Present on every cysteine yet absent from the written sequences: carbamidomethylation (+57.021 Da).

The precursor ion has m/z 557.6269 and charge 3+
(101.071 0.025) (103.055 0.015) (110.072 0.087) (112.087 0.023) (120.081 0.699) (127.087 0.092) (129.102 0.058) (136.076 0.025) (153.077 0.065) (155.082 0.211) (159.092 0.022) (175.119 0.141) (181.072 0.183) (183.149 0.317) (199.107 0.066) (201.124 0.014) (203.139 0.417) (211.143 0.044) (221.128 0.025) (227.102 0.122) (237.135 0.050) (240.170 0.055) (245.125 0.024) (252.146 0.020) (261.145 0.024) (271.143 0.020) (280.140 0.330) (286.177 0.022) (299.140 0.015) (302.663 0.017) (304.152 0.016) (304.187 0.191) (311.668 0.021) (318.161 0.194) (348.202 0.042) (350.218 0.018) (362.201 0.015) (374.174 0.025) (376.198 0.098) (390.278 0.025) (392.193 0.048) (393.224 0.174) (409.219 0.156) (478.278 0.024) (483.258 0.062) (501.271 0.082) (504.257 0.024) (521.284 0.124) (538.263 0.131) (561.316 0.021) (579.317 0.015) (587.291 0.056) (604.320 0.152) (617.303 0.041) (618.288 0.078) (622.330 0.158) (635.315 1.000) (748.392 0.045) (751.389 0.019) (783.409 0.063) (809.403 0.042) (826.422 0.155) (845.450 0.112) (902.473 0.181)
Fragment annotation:
  175.119 y1+ +R
  409.219 y3+ +FS
  538.263 y4+ +E
  635.315 y5+ +P
  318.161 y5++
  748.392 y6+ +I
  845.450 y7+ +P
  902.473 y8+ +G
  181.072 b1+ +[Carbamyl]-H
  280.140 b2+ +V
  393.224 b3+ +L
  521.284 b4+ +Q
  261.145 b4++
  622.330 b5+ +T
  311.668 b5++
  826.422 b7+ +FG
  245.125 y2-NH3+
  392.193 y3-NH3+
  617.303 y5-H2O+
  618.288 y5-NH3+
  504.257 b4-NH3+
  604.320 b5-H2O+
  302.663 b5-H2O++
  751.389 b6-H2O+
  376.198 b6-H2O++
  153.077 a1+
  252.146 a2+
  127.087 int GP-CO
  155.082 int GP
  183.149 int PI-CO
  199.107 int PE-CO
  211.143 int PI
  227.102 int PE
  374.174 int PEF
  101.071 Imm-Q
  110.072 Imm-H
  112.087 Imm-R-NH3
  120.081 Imm-F
Possible peptides:
  [Carbamyl]-HVLQTFGPIPEFSR (prob. 99%)
Molecular formula: C77H115N21O21
Theoretical neutral mass: 1669.8576 Da
Matched intensity: 79%
Bonds covered: 12 of 13
Species: Homo sapiens
Residues whose order the peaks leave open: F12-S13

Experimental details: Source organism: Homo sapiens. Sample conditions: material: liver tissue; method: LC-MS/MS, Q Exactive HF. Protein cleavage by trypsin. Spectra were acquired by HCD fragmentation.